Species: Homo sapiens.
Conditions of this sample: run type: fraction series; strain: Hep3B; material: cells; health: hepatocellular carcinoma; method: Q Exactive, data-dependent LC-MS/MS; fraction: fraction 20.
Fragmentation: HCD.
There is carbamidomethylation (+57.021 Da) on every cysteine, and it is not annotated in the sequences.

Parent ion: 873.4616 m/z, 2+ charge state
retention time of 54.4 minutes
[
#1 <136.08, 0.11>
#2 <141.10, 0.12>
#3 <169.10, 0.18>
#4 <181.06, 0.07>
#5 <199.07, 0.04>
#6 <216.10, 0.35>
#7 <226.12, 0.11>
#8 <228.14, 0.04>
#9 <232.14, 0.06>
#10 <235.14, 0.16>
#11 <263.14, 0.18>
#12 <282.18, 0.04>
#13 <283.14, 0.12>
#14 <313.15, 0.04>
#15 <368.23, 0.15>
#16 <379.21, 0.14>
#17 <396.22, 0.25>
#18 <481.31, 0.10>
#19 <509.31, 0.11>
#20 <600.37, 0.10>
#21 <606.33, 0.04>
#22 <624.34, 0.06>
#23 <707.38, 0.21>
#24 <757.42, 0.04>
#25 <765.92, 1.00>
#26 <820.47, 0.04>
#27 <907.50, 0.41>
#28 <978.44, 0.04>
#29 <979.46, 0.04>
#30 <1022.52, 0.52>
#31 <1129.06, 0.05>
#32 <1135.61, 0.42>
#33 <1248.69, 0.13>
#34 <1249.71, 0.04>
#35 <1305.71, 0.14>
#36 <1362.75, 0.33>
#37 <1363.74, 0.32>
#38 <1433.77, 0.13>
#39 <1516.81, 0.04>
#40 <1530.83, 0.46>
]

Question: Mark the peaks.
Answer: 232.14 y_2 +GR, 379.21 y_3 +F, 606.33 y_5 +NI, 707.38 y_6 +T, 820.47 y_7 +I, 907.50 y_8 +S, 1022.52 y_9 +D, 1135.61 y_10 +L, 1248.69 y_11 +L, 1305.71 y_12 +G, 1362.75 y_13 +G, 1433.77 y_14 +A, 1530.83 y_15 +P, 765.92 y_15 2+, 216.10 b_2 +SQ, 313.15 b_3 +P, 199.07 b_2-NH3, 141.10 PA-CO internal, 169.10 PA internal, 226.12 QP internal, 228.14 NI internal, 283.14 PAGG internal, 396.22 PAGGL internal, 509.31 PAGGLL internal

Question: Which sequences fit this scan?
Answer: SQPAGGLLDSITNIFGR (high)

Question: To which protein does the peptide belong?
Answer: Autophagy-related protein 16-1 (ATG16L1, Q676U5), residues 269 to 285.

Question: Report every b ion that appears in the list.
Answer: b2 and b3.

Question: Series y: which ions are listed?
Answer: y2, y3, y5, y6, y7, y8, y9, y10, y11, y12, y13, y14 and y15.